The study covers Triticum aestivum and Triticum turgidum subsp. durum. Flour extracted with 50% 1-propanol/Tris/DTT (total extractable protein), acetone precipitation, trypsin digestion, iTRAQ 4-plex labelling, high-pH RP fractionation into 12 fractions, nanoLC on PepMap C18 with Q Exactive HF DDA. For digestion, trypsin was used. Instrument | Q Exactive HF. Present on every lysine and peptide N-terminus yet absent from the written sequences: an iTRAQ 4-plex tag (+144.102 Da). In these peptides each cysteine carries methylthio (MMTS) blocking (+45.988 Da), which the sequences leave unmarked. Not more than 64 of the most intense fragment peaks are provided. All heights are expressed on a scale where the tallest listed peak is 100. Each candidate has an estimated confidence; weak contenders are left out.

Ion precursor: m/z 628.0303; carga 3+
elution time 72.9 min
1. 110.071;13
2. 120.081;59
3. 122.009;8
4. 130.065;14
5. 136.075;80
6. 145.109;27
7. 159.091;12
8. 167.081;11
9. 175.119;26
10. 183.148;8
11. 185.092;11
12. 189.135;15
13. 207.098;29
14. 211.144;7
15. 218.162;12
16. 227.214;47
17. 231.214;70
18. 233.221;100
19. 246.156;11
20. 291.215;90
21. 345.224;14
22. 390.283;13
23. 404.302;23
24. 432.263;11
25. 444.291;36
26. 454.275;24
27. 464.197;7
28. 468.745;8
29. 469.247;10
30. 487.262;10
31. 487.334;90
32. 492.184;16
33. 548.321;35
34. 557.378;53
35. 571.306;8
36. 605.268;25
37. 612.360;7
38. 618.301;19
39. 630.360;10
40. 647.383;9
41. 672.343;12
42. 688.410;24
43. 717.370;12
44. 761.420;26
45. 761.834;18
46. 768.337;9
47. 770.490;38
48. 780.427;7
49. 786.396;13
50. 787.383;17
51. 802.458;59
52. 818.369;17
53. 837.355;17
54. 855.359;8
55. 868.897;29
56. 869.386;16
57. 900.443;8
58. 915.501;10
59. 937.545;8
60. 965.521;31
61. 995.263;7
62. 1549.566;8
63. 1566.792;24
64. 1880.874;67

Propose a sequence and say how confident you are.
SLVLMNYFPSVPVK (99%)

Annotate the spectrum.
F immonium 120.081; Y immonium 136.075; cleaved tag 145.109; y1 291.215; b2 345.224; y2 390.283; b3 444.291; y3 487.334; b4 557.378; b5 688.410; y6 770.490; b6 802.458; b7 965.521